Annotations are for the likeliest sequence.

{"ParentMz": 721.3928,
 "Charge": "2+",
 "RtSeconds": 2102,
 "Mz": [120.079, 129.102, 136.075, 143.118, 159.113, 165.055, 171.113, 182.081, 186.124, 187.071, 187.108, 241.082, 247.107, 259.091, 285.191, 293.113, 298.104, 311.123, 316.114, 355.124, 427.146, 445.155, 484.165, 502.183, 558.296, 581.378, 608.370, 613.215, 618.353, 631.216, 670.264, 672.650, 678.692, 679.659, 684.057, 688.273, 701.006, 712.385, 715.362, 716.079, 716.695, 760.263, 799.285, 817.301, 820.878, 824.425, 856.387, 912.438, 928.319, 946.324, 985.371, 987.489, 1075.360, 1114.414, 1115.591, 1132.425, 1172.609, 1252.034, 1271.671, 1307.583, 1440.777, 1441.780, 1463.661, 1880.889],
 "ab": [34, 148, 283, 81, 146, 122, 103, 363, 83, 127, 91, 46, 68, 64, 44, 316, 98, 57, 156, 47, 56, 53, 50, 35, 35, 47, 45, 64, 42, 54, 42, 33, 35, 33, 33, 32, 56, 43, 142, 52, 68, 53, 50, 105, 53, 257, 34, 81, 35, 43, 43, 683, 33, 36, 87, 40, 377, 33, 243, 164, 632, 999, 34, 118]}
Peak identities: y8 824.425; y9 987.489; y10 1115.591; y10(2+) 558.296; y11 1172.609; y12 1271.671; b2 171.113; b6 618.353; a2 143.118; precursor-H2O(2+) 712.385; precursor 1441.780; int VGK 285.191; imm. Y 136.075
Shortlist:
1. GIVGKYGTRYGASL - high, 90%
Elemental formula: C65H104N18O19 | Calculated monoisotopic mass: 1440.7725 Da | Share of listed intensity explained: 42% | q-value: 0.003 | From protein: Large ribosomal subunit protein eL43 (RPL37A, P61513) | Neutral mass: 1440.771 Da | Residues the ladder does not order: G1-I2, G7-L14

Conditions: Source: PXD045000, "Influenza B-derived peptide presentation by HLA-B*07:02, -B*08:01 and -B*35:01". The biological source of the sample is Homo sapiens. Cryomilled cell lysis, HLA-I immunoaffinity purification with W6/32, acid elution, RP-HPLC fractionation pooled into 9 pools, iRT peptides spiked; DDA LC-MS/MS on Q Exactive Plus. Conditions of this sample: strain: C1R.B*07:02; material: B-lymphoblastoid cells; genotype: transfected with HLA-B*07:02; treatment: uninfected; extract: HLA class I peptides immunopurified with W6/32 antibody; fraction: pool 7. The peptides were measured without protease digestion.